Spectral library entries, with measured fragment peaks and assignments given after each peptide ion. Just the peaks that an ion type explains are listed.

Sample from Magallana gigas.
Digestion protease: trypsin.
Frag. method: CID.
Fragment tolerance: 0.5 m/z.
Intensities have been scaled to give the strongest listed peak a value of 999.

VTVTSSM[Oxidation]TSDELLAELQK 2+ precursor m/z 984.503
[
517.4 | 999 "y4";
588.6 | 972 "y5";
701.4 | 776 "y6";
1562.8 | 664 "b15-H2O";
1567.8 | 582 "y14";
1380.4 | 459 "b13";
835.1 | 451 "y15 2+";
1145.6 | 380 "y10";
884.5 | 374 "y16 2+";
1267.6 | 358 "b12";
814.5 | 337 "y7";
1580.7 | 257 "b15";
943.4 | 256 "y8";
1393.6 | 237 "y12";
1058.7 | 229 "y9";
388.3 | 228 "y3";
1025.5 | 226 "b10";
1480.8 | 212 "y13"
]
Confidence in the match: 99%

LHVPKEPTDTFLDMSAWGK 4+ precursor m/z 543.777
[
747.7 | 999 "b13 2+";
633.6 | 807 "b11 2+";
571.5 | 213 "b15 3+";
690.0 | 206 "b12 2+";
461.4 | 201 "y4";
813.2 | 166 "b14 2+";
390.3 | 164 "y3";
498.8 | 126 "b13 3+";
776.4 | 122 "y7-H2O";
679.4 | 114 "y6";
460.7 | 92 "b12 3+";
794.4 | 90 "y7";
559.7 | 87 "b10 2+";
777.5 | 46 "y7-H2O 13C";
350.3 | 43 "b3";
548.4 | 37 "y5";
462.4 | 32 "y4 13C";
204.2 | 30 "y2";
680.3 | 24 "y6 13C";
251.2 | 23 "b2";
509.4 | 21 "b9 2+";
795.4 | 19 "y7 13C"
]
Confidence in the match: 99%

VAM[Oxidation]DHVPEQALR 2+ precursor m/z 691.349
[
713.5 | 999 "y6";
669.3 | 556 "b6";
714.5 | 259 "y6 13C";
812.6 | 194 "y7";
682.2 | 174 "precursor-H2O 2+";
570.3 | 135 "b5";
670.4 | 124 "b6 13C";
949.5 | 96 "y8";
641.4 | 79 "a6";
487.5 | 70 "y4";
1064.6 | 53 "y9";
475.3 | 48 "y8 2+";
895.5 | 45 "b8";
950.6 | 43 "y8 13C";
813.6 | 35 "y7 13C";
1065.7 | 33 "y9 13C";
542.4 | 27 "a5";
571.4 | 16 "b5 13C"
]
Confidence in the match: 99%

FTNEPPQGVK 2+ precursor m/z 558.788
[
625.5 | 999 "y6";
549.7 | 618 "precursor-H2O 2+";
492.2 | 375 "b4";
868.5 | 335 "y8";
626.6 | 272 "y6 13C";
475.2 | 151 "b4-NH3";
754.4 | 116 "y7";
869.4 | 115 "y8 13C";
970.6 | 98 "b9";
249.2 | 89 "b2";
221.2 | 86 "a2";
313.4 | 81 "y6 2+";
493.3 | 69 "b4 13C";
464.2 | 64 "a4";
607.4 | 58 "y6-H2O";
971.5 | 57 "b9 13C";
969.6 | 41 "y9";
953.4 | 40 "b9-NH3";
476.3 | 40 "b4-NH3 13C";
814.5 | 36 "b7";
413.4 | 35 "y4-H2O";
345.3 | 32 "b3-H2O"
]
Confidence in the match: 99%